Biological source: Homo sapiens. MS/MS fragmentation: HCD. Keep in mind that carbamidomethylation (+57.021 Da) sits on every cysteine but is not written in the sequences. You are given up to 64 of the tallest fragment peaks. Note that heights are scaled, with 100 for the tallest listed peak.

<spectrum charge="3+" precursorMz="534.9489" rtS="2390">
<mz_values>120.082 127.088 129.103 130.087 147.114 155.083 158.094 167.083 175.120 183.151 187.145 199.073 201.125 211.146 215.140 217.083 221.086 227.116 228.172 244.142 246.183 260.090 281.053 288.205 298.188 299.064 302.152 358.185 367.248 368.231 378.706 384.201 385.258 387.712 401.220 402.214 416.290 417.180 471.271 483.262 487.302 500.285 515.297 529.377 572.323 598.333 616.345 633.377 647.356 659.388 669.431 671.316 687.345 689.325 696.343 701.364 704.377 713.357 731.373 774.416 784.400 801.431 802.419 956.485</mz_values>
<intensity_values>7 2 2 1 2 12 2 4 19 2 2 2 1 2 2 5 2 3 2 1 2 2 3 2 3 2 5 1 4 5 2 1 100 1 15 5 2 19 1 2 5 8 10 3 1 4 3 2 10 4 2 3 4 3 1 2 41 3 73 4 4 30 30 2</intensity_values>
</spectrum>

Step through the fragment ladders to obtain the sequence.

The precursor appears at m/z 534.9489 with charge 3+; its neutral mass is 1601.825 Da.

y ions, from the C-terminus, starting at water plus a proton (19.018):
y1 175.120: +156.102 = R
y2 288.205: +113.085 = L/I
y3 385.258: +97.053 = P
y4 500.285: +115.027 = D
y5 647.356: +147.071 = F
y6 704.377: +57.021 = G
y7 801.431: +97.054 = P
From the last y ion to the whole peptide (MH+): 801.40 = an unread stretch

b series, reading in from the N-terminus, initial value a proton (1.007):
b2 244.142: +243.135 = a gap, perhaps D + K, or R + S
b4 402.214: +158.072 = a gap, perhaps A + S, or G + T
b5 515.297: +113.083 = L/I
b6 616.345: +101.048 = T
b7 731.373: +115.028 = D
b ion 956.485: +225.112 = a gap, perhaps P + Q

b 731.373 plus y 801.431 differs from the neutral mass plus two protons by 71.04 = A

Together the steps give (243.135 Da)(158.072 Da)LTDAPGFDPLR, with each open stretch written as its mass. Read L as L or I.

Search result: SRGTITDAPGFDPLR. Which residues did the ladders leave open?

SR accounts for the 243.135 gap (calc. 243.133).
GT accounts for the 158.072 gap (calc. 158.069).
Its calculated mass is 1601.816 Da, and the precursor gives 1601.825.

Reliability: secure
Fragment annotation: imm(F) (120.082), int. PG-CO (127.088), int. PG (155.083), y1-NH3 (158.094), y1 (175.120), int. PL-CO (183.151), int. TI-CO (187.145), int. TD-H2O (199.073), int. PL (211.146), int. TI (215.140), int. TD (217.083), b2-NH3 (227.116), b2 (244.142), y2 (288.205), int. PGF (302.152), y3-H2O (367.248), y3-NH3 (368.231), b4-H2O (384.201), y3 (385.258), y7^2 (401.220), b4 (402.214), int. PGFD (417.180), y4-NH3 (483.262), a5 (487.302), y4 (500.285), b5 (515.297), b6-H2O (598.333), b6 (616.345), y5 (647.356), y6-NH3 (687.345), y6 (704.377), b7-H2O (713.357), b7 (731.373), b8-H2O (784.400), y7 (801.431), b10 (956.485)